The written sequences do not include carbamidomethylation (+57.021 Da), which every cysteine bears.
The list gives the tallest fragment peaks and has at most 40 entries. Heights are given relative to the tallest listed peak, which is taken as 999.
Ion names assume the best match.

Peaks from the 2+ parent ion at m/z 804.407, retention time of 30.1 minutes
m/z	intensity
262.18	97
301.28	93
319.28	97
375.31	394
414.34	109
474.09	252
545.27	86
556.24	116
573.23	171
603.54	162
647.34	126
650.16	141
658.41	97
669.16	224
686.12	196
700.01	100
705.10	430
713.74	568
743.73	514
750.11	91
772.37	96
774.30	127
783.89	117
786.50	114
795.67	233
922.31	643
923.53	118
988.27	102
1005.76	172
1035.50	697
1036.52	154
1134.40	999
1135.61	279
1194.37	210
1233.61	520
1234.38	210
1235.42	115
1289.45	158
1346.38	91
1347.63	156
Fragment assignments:
* 319.28 = y3+ +GSR
* 750.11 = y8+
* 922.31 = y10+ +DG
* 1035.50 = y11+ +L
* 1134.40 = y12+ +V
* 1233.61 = y13+ +V
* 375.31 = b3+ +M(+15.99)NI
* 474.09 = b4+ +V
* 573.23 = b5+ +V
* 686.12 = b6+ +L
* 1289.45 = b13+
* 556.24 = b5-NH3+
* 669.16 = b6-NH3+
* 988.27 = b9-NH3+
* 545.27 = a5+
* 658.41 = a6+
* 262.18 = y2+ or b2+
* 1346.38 = b14+ or y14+
* 795.67 = prec-H2O++
* 1036.52 = y11+ M+1
Candidate: M(+15.99)NIVVLDGM(+15.99)GGGIGSR [fairly high, 90%]
Theoretical neutral mass: 1606.7807 Da
Explained intensity: 58%
Bond coverage: 6 of 15
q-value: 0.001
Organism: Acetobacterium wieringae
Order not fixed by the main ion series: M1-I3, D7-G8, M9-I13, G14-R16

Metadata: Organisms in this study: Acetobacterium wieringae and Anaerotignum neopropionicum DSM 3847. Cell pellets lysed in SDS buffer with sonication; 60 µg protein run shortly on SDS-PAGE, lane cut into four slices, reduced, alkylated, in-gel trypsin digested, C18 cleanup; nanoLC C18 reversed phase, LTQ-Orbitrap XL positive mode, data-dependent CID MS/MS, label-free quantitation. The sample: strain: Acetobacterium wieringae strain JM + Anaerotignum neopropionicum DSM 3847; material: cell pellet; treatment: carbon monoxide with 20 mM acetate; medium: basal medium with 1 mM formate, 0.1 g/L yeast extract, 20 mM acetate, CO/N2/CO2 (50:30:20) headspace; time: day 15; extract: SDS lysate, in-gel trypsin digest; fraction: gel slice 4. Digest: trypsin. Frag. method: CID. Fragments were measured at unit resolution, so match them within 0.5 m/z.